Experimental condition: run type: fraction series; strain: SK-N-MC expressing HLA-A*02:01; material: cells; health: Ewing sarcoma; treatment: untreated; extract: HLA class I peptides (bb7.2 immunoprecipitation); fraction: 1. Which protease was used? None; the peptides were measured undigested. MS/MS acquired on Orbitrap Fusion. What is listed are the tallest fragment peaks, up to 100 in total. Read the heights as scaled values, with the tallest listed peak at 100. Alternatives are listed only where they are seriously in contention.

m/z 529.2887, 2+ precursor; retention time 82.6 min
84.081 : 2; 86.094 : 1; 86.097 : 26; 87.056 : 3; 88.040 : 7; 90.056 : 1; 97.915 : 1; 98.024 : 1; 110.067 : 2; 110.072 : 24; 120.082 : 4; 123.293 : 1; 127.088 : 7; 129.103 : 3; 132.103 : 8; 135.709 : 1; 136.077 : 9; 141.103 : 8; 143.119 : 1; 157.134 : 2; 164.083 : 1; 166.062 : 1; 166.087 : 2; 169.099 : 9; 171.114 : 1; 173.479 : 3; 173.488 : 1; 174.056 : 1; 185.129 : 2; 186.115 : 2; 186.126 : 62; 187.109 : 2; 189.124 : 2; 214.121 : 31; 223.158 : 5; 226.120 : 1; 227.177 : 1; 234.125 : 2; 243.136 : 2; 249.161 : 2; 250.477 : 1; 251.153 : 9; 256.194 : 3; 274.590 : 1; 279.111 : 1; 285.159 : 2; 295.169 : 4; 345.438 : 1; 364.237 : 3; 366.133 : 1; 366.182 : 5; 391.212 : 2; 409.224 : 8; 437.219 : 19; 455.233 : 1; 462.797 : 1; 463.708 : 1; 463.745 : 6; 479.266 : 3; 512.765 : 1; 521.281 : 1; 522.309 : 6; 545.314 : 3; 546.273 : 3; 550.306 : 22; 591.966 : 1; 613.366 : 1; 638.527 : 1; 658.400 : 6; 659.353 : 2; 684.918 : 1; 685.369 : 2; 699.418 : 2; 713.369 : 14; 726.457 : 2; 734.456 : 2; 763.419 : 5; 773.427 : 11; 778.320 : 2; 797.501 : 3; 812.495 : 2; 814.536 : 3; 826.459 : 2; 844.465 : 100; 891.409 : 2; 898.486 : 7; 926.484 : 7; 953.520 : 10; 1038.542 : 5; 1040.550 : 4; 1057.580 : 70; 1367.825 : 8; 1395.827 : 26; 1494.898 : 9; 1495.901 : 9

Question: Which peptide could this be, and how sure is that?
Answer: NVADLHLYL (0.99)

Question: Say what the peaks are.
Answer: 86.10 imm L/I, 87.06 a1, 88.04 imm D, 110.07 imm H, 132.10 y1, 136.08 imm Y, 143.12 internal VA-CO, 171.11 internal VA, 186.13 a2, 214.12 b2, 223.16 internal LH-CO, 251.15 internal LH, 285.16 b3, 295.17 y2, 364.24 internal LHL, 366.18 internal DLH, 437.22 internal ADLH, 455.23 b8-NH3²⁺, 463.75 b8²⁺, 479.27 internal DLHL, 545.31 y4, 658.40 y5, 763.42 b7, 773.43 y6, 826.46 y7-H2O, 844.47 y7, 898.49 a8, 926.48 b8, 1057.58 p